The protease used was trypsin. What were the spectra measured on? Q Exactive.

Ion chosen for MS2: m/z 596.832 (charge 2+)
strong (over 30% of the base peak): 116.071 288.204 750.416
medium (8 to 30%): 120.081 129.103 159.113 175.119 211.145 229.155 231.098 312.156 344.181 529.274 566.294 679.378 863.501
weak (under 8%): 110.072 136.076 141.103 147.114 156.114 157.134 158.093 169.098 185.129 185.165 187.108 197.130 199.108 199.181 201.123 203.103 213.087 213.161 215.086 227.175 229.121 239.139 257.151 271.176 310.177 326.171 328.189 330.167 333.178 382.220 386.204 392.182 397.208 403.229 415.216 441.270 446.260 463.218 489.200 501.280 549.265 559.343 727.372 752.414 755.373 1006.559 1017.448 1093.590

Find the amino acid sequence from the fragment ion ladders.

The precursor ion at m/z 596.832 carries charge 2+, so its neutral mass is 1191.649 Da.

The y series is read from the C-terminus and starts from water plus a proton (19.018):
y1 175.119: +156.101 = R
y2 288.204: +113.085 = L/I
y3 403.229: +115.025 = D
y4 566.294: +163.065 = Y
y5 679.378: +113.084 = L/I
y6 750.416: +71.038 = A
y7 863.501: +113.085 = L/I
y8 1006.559: +143.058 = E(+14.02)
y9 1093.590: +87.031 = S
MH+ exceeds the last y ion by 99.07, corresponding to V

b series, read from the N-terminus, starting from a proton (1.007):
b2 187.108: +186.101 = a gap that could be S + V
b3 330.167: +143.059 = E(+14.02)

Sequence matched: VSE[+14.0157]LALYDIR (theoretical mass 1191.650 Da). The steps do not tell L from I, so the letters chosen there are not shown by the ladders.

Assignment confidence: 0.90
Peak assignments: y2 288.204, y6 750.416, b3-H2O 312.156, y1 175.119, y7 863.501, y5 679.378, int SE[+14.0157] 231.098, y4 566.294, int E[+14.0157]L-CO 229.155, a2 159.113, int SE[+14.0157]L 344.181, y8 1006.559, y9 1093.590, int SE[+14.0157]-CO 203.103, b2 187.108, int LA 185.129, y3 403.229, int DI-CO 201.123, y2-NH3 271.176, int E[+14.0157]LA 328.189, int DI 229.121, Imm-Y 136.076, b2-H2O 169.098, y1-NH3 158.093, int ALYD 463.218, int E[+14.0157]L 257.151, int LA-CO 157.134, int LYD 392.182, int SE[+14.0157]L-H2O 326.171, b3 330.167, y3-NH3 386.204, int SE[+14.0157]LA 415.216, int E[+14.0157]LA-H2O 310.177, int E[+14.0157]L-H2O 239.139, int SE[+14.0157]-H2O 213.087, y4-NH3 549.265, int E[+14.0157]LAL 441.270